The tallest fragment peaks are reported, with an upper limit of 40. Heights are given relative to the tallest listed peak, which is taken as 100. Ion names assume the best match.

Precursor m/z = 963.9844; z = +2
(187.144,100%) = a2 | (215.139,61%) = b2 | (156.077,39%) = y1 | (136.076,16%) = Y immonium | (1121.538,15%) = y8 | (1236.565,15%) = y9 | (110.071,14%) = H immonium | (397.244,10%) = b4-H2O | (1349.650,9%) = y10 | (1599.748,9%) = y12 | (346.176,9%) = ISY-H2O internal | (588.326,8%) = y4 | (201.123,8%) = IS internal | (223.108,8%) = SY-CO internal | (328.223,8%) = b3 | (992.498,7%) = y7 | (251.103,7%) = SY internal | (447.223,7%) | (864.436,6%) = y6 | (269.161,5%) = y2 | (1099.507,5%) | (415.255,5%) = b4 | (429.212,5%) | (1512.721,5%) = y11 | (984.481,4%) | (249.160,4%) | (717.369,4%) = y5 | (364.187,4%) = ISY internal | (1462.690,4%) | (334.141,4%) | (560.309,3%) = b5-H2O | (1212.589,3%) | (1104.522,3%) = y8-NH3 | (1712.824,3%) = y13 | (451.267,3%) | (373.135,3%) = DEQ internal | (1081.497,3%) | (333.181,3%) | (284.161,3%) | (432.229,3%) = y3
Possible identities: {"TIISYIDEQFERYLH": "99%"}
Modified residues: none
Formula: C89H131N21O27
Share of listed intensity explained: 89%
Cleavages seen: 13 of 14
Neutral mass: 1925.954 Da
Stretches of unproven order: T1-I2

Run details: The method of fragmentation was HCD. Material: synthetic peptides.